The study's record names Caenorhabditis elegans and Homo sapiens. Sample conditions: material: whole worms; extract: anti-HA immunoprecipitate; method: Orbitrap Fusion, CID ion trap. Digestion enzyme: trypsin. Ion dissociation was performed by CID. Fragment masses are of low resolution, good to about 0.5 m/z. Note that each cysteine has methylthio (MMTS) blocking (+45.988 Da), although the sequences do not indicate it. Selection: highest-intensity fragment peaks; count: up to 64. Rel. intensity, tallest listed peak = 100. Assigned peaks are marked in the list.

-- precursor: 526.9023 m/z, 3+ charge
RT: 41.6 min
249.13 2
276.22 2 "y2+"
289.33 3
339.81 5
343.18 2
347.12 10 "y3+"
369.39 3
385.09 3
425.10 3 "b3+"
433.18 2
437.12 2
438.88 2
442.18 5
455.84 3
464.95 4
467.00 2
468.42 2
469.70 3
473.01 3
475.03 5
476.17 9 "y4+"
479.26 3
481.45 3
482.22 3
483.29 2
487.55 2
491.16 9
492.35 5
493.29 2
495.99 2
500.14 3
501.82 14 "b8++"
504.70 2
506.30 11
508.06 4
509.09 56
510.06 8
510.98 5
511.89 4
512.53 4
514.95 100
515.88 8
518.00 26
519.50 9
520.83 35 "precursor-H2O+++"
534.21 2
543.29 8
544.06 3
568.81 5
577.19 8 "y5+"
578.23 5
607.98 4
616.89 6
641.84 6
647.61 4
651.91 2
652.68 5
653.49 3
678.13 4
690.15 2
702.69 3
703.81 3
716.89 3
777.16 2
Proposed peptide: KCFPESYTTEATR (firm, 99%)
Modifications: only the fixed ones
Elemental formula: C67H103N17O23S2
Error: -0.2 ppm
Matched intensity: 17%
Bonds covered: 5 of 12
From protein: Bleomycin hydrolase (BLMH, Q13867)
Location: 163-175
Taxon: Homo sapiens
Observed mass: 1577.685 Da
Residues whose order the peaks leave open: K1-F3, P4-T8, T12-R13